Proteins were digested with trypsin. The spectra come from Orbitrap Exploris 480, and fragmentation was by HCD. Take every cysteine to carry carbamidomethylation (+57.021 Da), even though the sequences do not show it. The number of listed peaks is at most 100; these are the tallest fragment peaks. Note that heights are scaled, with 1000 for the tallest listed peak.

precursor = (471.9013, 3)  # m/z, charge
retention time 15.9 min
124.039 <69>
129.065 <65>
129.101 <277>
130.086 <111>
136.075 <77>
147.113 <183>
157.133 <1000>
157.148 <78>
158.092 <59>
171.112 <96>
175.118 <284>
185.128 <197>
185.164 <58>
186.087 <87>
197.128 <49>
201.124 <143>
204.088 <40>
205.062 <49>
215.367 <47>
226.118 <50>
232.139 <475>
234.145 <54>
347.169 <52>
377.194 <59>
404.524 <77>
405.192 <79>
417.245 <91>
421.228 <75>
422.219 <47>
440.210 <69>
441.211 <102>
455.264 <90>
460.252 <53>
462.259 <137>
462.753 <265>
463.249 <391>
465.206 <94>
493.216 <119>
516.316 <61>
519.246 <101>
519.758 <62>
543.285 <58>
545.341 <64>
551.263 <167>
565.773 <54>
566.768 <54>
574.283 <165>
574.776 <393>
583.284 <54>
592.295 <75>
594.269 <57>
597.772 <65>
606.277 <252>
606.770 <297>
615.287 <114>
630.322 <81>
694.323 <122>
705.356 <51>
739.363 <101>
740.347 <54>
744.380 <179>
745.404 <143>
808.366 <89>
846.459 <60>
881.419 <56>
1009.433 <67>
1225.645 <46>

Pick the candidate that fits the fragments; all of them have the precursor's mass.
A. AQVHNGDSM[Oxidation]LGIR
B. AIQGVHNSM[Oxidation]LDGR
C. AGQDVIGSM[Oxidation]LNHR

AIQGVHNSM[Oxidation]LDGR, choice B.

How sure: 0.99
Marked peaks: y1 at 175.12, y2 at 232.14, y3 at 347.17, y4 at 460.25, y6 at 694.32, y7 at 808.37, y10 2+ at 551.26, y11 2+ at 615.29, b2 at 185.13, y1-NH3 at 158.09, y6-CH4SO at 630.32, y8-CH4SO at 881.42, y11-H2O 2+ at 606.28, y11-NH3 2+ at 606.77, a2 at 157.13